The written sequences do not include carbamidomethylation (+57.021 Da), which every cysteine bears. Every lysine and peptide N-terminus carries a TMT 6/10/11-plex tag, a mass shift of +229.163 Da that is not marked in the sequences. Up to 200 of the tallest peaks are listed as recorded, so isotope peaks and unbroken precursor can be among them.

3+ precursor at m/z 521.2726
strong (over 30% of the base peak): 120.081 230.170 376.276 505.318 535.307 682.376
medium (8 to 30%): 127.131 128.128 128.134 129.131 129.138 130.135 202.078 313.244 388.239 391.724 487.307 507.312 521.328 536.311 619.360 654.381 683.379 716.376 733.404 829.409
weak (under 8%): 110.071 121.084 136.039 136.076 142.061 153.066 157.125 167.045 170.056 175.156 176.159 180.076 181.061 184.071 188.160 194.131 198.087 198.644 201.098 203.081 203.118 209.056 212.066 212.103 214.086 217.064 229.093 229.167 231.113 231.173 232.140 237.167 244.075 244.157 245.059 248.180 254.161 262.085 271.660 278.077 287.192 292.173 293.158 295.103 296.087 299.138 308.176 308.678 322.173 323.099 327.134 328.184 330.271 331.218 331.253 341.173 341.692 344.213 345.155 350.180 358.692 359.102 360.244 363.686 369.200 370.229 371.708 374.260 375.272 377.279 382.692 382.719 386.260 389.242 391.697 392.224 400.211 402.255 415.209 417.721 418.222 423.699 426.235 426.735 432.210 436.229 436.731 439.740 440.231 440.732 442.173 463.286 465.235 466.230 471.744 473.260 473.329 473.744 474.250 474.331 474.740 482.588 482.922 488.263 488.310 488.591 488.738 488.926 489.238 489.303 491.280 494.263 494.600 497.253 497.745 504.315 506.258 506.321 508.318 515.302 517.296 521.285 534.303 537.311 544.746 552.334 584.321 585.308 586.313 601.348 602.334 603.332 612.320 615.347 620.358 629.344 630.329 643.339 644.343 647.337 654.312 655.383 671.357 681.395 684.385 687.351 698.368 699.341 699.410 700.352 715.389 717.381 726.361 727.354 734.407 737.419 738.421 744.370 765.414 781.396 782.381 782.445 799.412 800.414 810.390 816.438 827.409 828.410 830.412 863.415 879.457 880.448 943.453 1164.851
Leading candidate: GTFFM(+15.99)NNEK
Estimated confidence: 99%
PTMs: oxidation on M5 | Molecular formula: C64[13C]8H110N14[15N]2O20S | Matched intensity: 70% | Observed mass: 1560.796 Da | Residues whose order the peaks leave open: none
Fragment matches: 376.276 (y1 +K); 505.318 (y2 +E); 619.360 (y3 +N); 733.404 (y4 +N); 880.448 (y5 +M(+15.99)); 287.192 (b1 +G); 388.239 (b2 +T); 535.307 (b3 +F); 682.376 (b4 +F); 829.409 (b5 +M(+15.99)); 943.453 (b6 +N); 487.307 (y2-H2O); 244.157 (y2-H2O^2+); 601.348 (y3-H2O); 602.334 (y3-NH3); 715.389 (y4-H2O); 716.376 (y4-NH3); 358.692 (y4-NH3^2+); 816.438 (y5-CH4SO); 863.415 (y5-NH3); 432.210 (y5-NH3^2+); 370.229 (b2-H2O); 517.296 (b3-H2O); 765.414 (b5-CH4SO); 879.457 (b6-CH4SO); 360.244 (a2); 507.312 (a3); 654.381 (a4); 201.098 (int NN-CO); 229.093 (int NN); 262.085 (int M(+15.99)N); 120.081 (immonium F); 230.170 (tag ion); 127.131 (tag reporter); 128.128 (tag reporter); 128.134 (tag reporter); 129.131 (tag reporter); 129.138 (tag reporter); 130.135 (tag reporter); 121.084 (immonium F M+1); 231.173 (tag ion M+1); 377.279 (y1 M+1); 389.242 (b2 M+1); 488.310 (y2-H2O M+1); 506.321 (y2 M+1); 508.318 (a3 M+1); 536.311 (b3 M+1); 537.311 (b3 M+2); 603.332 (y3-NH3 M+1); 620.358 (y3 M+1); 655.383 (a4 M+1); 683.379 (b4 M+1); 684.385 (b4 M+2); 717.381 (y4-NH3 M+1); 734.407 (y4 M+1); 830.412 (b5 M+1)

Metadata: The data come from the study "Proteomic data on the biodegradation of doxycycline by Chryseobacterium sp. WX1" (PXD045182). Organism(s): Chryseobacterium sp. P567. Conditions of this sample: strain: WX1; material: cells; time: 24 h; medium: doxycycline degradation medium. The proteins had been digested by trypsin. Data were collected with HCD fragmentation on Orbitrap Exploris 480.